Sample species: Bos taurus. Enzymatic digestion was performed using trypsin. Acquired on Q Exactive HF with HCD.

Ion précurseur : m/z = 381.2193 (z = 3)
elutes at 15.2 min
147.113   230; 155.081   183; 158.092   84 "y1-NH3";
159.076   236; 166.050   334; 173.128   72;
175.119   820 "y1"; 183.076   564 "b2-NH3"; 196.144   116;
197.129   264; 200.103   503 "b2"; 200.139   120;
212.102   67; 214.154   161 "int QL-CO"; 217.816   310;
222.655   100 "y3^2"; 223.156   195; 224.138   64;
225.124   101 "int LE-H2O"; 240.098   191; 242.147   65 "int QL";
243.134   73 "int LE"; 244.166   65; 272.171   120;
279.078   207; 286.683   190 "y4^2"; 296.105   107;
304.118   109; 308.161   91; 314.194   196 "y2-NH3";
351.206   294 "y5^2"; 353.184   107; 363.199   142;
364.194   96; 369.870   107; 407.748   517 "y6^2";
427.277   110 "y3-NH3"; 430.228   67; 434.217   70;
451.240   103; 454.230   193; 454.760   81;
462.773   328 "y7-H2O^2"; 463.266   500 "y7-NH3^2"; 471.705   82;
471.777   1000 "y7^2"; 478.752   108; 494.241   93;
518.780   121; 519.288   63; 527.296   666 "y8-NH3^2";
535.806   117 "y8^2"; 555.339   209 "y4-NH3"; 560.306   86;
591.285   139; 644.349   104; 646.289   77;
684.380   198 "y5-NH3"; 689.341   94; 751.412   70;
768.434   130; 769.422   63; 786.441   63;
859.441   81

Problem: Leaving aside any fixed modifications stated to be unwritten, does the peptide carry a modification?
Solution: No, none.

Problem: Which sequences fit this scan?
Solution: AQQLEQIRR
ID confidence: 99%
Could also be: none found